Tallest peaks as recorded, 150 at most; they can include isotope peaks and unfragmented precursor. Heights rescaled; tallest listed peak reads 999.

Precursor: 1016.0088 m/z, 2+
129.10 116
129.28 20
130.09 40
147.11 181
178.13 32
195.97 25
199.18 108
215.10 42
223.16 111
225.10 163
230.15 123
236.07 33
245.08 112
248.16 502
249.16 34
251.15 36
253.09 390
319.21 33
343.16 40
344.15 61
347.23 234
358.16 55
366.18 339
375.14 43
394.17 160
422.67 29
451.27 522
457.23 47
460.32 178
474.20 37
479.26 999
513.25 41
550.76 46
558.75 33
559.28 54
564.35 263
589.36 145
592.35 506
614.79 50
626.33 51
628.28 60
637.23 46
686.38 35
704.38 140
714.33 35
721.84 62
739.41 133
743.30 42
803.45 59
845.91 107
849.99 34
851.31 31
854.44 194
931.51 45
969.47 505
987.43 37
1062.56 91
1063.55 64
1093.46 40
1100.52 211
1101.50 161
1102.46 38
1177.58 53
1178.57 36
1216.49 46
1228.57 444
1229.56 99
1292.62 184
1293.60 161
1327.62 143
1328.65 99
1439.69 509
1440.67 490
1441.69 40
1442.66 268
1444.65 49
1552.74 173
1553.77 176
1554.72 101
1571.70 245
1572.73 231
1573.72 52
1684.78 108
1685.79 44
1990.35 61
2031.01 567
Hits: {"IIDHIFDDMQVDELVTK": 0.99}
Modifications: none; Monoisotopic mass: 2030.0030 Da; Matched intensity: 77%; Protein match: Dolichyl-diphosphooligosaccharide--protein glycosyltransferase subunit 1 (LOC113496782, A0A7E5VU81); Protein positions: 357-373
Identified fragments: 129.10 y1-H2O, 130.09 y1-NH3, 147.11 y1, 199.18 a2, 215.10 internal VD, 223.16 internal HI-CO, 225.10 internal DH-CO, 230.15 y2-H2O, 245.08 internal DE, 248.16 y2, 249.16 y2 M+1, 251.15 internal HI, 253.09 internal DH, 343.16 internal QVD, 344.15 internal VDE, 347.23 y3, 358.16 internal DEL, 366.18 internal IDH, 375.14 internal DMQ, 451.27 a4, 457.23 internal VDEL, 460.32 y4, 474.20 internal DMQV, 479.26 b4, 550.76 b9++, 564.35 a5, 589.36 y5, 592.35 b5, 614.79 b10++, 686.38 y6-H2O, 704.38 y6, 721.84 b12++, 739.41 b6, 803.45 y7, 854.44 b7, 931.51 y8, 969.47 b8, 1062.56 y9, 1100.52 b9, 1177.58 y10, 1228.57 b10, 1292.62 y11, 1327.62 b11, 1439.69 y12, 1442.66 b12, 1552.74 y13, 1571.70 b13, 1684.78 b14, 1685.79 b14 M+1, 2031.01 p

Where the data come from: Species listed for the study: Spodoptera frugiperda and Trichoplusia ni. Sample details: strain: High Five; material: cells; extract: tryptic peptides, high pH reversed-phase prefractionated; method: MaxQuant Andromeda peak list, HCD FTMS. Proteolysis was carried out with trypsin. Note that fragments of known charge are reported as if singly charged.